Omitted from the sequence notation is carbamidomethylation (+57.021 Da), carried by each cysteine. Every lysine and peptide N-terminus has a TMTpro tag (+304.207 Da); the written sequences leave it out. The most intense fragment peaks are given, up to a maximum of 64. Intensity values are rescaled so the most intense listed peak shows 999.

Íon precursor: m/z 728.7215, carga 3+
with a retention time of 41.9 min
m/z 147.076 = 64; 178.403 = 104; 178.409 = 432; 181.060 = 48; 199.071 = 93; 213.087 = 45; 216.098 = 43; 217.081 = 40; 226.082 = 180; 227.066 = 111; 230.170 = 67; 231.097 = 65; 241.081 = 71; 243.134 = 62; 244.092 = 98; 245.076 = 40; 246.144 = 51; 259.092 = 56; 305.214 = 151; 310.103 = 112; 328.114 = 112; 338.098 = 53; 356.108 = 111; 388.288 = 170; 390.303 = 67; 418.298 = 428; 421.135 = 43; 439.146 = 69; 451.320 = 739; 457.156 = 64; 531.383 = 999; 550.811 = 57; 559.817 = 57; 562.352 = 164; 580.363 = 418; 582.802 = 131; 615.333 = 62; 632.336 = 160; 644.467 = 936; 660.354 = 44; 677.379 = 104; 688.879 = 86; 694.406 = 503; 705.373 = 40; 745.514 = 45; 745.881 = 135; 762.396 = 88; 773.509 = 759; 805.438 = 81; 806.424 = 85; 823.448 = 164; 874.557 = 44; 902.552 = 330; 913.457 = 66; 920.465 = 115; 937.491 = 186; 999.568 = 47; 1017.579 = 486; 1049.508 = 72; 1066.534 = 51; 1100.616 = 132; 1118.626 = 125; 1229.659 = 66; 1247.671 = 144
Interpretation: LIIEEDTENENEK
How sure: 0.99
Could also be: none close
Elemental formula: C81[13C]14H156N18[15N]4O35
Error: -1.3 ppm
Protein's organism: Homo sapiens
Observed mass: 2183.143 Da
Order not fixed by the main ion series: none
Assignments:
- b(2), 531.38
- b(3), 644.47
- b(4), 773.51
- y(1), 451.32
- y(3), 694.41
- b(6), 1017.58
- b(1), 418.30
- y(2), 580.36
- b(5), 902.55
- y(5), 937.49
- EN-H2O internal, 226.08
- y(2)-H2O, 562.35
- y(4), 823.45
- whole tag, 305.21
- b(8), 1247.67
- b(7)-H2O, 1100.62
- b(7), 1118.63
- y(5)-NH3, 920.47
- ED-H2O internal, 227.07
- y(3)-NH3, 677.38
- EN internal, 244.09
- DT-H2O internal, 199.07
- y(4)-NH3, 806.42
- y(4)-H2O, 805.44
- y(6)-NH3, 1049.51
- EE-H2O internal, 241.08
- a(1), 390.30
- b(8)-H2O, 1229.66
- TE internal, 231.10
- IE internal, 243.13
- EE internal, 259.09
- y(6), 1066.53
- b(6)-H2O, 999.57
- TE-H2O internal, 213.09
- a(4), 745.51
- a(5), 874.56
- EN-CO internal, 216.10
- ED internal, 245.08
- DT internal, 217.08

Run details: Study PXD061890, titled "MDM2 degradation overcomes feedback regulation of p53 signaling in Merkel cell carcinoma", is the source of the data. Organism: Homo sapiens. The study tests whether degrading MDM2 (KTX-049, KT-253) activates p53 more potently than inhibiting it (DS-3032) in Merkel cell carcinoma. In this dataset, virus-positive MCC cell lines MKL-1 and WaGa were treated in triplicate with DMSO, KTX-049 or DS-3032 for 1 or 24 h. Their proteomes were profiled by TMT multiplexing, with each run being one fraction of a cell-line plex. Proteolytic enzyme: trypsin. Which instrument and fragmentation? Orbitrap Fusion Lumos and HCD.